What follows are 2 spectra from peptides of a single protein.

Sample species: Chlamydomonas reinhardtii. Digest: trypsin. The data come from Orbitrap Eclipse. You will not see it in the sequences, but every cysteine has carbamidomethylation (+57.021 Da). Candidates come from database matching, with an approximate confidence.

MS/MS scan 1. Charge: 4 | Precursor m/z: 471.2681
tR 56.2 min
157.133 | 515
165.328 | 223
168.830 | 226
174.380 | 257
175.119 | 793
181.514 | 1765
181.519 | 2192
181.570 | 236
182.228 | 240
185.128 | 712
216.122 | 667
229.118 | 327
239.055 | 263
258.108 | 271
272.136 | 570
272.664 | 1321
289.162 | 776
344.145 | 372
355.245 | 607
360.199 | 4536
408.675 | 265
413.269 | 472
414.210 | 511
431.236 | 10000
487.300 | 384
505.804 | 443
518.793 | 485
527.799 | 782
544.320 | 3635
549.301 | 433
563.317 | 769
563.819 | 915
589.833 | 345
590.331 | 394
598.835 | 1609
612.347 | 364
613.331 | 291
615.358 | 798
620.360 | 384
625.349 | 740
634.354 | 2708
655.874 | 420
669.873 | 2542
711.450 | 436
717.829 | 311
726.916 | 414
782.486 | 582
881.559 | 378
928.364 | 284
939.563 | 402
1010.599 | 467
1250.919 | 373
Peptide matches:
  RVVDKLVEDAAAALAANR 99%
Peak annotations:
m/z 431.236: y4
m/z 360.199: y3
m/z 544.320: y5
m/z 634.354: b12^2
m/z 669.873: b13^2
m/z 598.835: b11^2
m/z 272.664: y5^2
m/z 563.819: b10^2 M+1
m/z 615.358: y6
m/z 175.119: y1
m/z 527.799: b9^2
m/z 289.162: y2
m/z 563.317: b10^2
m/z 625.349: b12-H2O^2
m/z 185.128: internal AL
m/z 216.122: y4^2
m/z 355.245: b3
m/z 272.136: y2-NH3
m/z 157.133: internal AL-CO
m/z 414.210: y4-NH3
m/z 518.793: b9-H2O^2
m/z 711.450: b6
m/z 939.563: b8
m/z 590.331: b11-H2O^2 M+1
m/z 344.145: internal VED
m/z 589.833: b11-H2O^2
m/z 229.118: internal VE
m/z 258.108: internal DAA

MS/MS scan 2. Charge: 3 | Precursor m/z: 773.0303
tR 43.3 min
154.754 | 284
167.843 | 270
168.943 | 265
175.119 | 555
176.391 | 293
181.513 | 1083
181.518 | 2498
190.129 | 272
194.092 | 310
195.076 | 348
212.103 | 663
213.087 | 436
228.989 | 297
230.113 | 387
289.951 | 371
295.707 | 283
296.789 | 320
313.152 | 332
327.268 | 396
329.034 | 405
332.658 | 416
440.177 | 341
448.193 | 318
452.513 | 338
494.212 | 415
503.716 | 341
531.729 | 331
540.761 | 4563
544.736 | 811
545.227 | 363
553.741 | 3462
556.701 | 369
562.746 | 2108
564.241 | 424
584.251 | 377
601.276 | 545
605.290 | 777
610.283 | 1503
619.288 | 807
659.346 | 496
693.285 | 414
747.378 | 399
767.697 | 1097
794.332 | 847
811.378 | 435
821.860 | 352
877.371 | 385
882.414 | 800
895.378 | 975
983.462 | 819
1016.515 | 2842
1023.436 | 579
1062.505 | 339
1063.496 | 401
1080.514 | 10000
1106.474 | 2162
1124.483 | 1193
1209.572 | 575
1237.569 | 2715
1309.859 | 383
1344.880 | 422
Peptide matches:
  YREDETTQTLPTANIM(+15.99)FDR 99%
Peak annotations:
m/z 1080.514: y9
m/z 540.761: y9^2
m/z 553.741: b9-H2O^2
m/z 1016.515: y9-CH4SO
m/z 1237.569: b10
m/z 1106.474: b9-H2O
m/z 562.746: b9^2
m/z 610.283: b10-H2O^2
m/z 1124.483: b9
m/z 895.378: b7
m/z 794.332: b6
m/z 983.462: y8
m/z 619.288: b10^2
m/z 882.414: y7
m/z 212.103: internal TQ-H2O
m/z 1023.436: b8
m/z 1209.572: a10
m/z 175.119: y1
m/z 811.378: y6
m/z 564.241: b4
m/z 693.285: b5
m/z 1063.496: y9-NH3
m/z 747.378: y6-CH4SO
m/z 230.113: internal TQ
m/z 877.371: b7-H2O
m/z 584.251: y4
m/z 1062.505: y9-H2O
m/z 448.193: b7^2

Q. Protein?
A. Flagellar radial spoke protein 3 (RSP3, P12759).

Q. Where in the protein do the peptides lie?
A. YREDETTQTLPTANIMFDR (27-45), RVVDKLVEDAAAALAANR (298-315).

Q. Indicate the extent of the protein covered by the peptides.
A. 7% (37 of 516 residues).